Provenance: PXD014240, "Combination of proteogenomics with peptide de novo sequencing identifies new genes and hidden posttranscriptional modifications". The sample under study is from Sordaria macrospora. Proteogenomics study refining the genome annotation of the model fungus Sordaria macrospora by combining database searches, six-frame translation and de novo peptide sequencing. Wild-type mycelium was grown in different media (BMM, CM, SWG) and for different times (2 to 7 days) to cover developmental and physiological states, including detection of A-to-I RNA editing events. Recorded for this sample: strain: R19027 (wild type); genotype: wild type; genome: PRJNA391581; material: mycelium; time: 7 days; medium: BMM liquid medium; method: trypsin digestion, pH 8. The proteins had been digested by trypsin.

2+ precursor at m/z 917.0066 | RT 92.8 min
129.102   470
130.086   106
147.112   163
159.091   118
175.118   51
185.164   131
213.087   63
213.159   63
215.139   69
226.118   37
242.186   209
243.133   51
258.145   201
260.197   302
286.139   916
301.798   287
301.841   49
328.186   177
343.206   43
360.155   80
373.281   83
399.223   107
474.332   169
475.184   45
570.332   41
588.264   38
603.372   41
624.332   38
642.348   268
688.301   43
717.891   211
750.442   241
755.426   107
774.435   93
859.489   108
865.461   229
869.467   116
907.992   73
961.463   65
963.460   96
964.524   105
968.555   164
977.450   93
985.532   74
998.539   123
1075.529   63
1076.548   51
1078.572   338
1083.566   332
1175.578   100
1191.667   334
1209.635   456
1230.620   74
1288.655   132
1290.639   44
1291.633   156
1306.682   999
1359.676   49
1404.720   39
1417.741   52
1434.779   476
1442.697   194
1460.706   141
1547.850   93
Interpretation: DGLLKDLNVDFETILK (99%)
Formula: C83H137N19O27
Theoretical neutral mass: 1831.9931 Da
Cleavages seen: 14 of 15
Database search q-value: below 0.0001
Source protein: Carbonic anhydrase (cas2, C1L336)
Protein positions: 259-274
Protein's organism: Sordaria macrospora
Precursor neutral mass: 1831.999 Da
Interpreted peaks: 129.102 -> y1-H2O; 130.086 -> y1-NH3; 147.112 -> y1; 215.139 -> TI internal; 242.186 -> y2-H2O; 258.145 -> a3; 260.197 -> y2; 286.139 -> b3; 373.281 -> y3; 399.223 -> b4; 474.332 -> y4; 603.372 -> y5; 624.332 -> b6-H2O; 642.348 -> b6; 717.891 -> y12²⁺; 750.442 -> y6; 755.426 -> b7; 774.435 -> y13²⁺; 859.489 -> y15²⁺; 865.461 -> y7; 869.467 -> b8; 907.992 -> parent-H2O²⁺; 964.524 -> y8; 968.555 -> b9; 1078.572 -> y9; 1083.566 -> b10; 1191.667 -> y10; 1230.620 -> b11; 1288.655 -> y11-H2O; 1306.682 -> y11; 1359.676 -> b12; 1417.741 -> y12-NH3; 1434.779 -> y12; 1442.697 -> b13-H2O; 1460.706 -> b13; 1547.850 -> y13